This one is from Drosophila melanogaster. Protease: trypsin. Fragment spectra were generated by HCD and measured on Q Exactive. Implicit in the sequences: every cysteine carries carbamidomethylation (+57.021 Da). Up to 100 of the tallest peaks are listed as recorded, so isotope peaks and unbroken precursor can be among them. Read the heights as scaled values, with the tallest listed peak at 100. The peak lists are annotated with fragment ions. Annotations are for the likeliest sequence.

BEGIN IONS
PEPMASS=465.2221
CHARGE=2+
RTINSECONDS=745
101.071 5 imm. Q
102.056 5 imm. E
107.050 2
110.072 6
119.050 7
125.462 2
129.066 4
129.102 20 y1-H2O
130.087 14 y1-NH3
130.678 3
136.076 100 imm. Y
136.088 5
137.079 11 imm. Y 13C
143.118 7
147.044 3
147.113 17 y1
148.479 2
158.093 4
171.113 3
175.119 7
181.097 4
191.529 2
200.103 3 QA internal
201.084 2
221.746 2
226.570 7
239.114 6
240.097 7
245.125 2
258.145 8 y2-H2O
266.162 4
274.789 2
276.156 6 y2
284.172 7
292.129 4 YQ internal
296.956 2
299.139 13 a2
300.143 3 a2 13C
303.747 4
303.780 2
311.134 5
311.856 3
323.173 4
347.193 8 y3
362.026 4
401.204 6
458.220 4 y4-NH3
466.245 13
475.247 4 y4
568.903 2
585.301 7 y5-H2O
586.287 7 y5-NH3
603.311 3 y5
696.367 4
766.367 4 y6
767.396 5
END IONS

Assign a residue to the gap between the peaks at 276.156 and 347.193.
Taking the difference yields 71.037, in agreement with alanine (A), residue mass 71.037.

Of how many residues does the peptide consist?
7 amino acid residues.

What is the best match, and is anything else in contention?
YYQQAEK, probability 99%

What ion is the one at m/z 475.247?
The ion observed at m/z 475.247 is y4. It represents the last 4 residues (QAEK), charge 1+.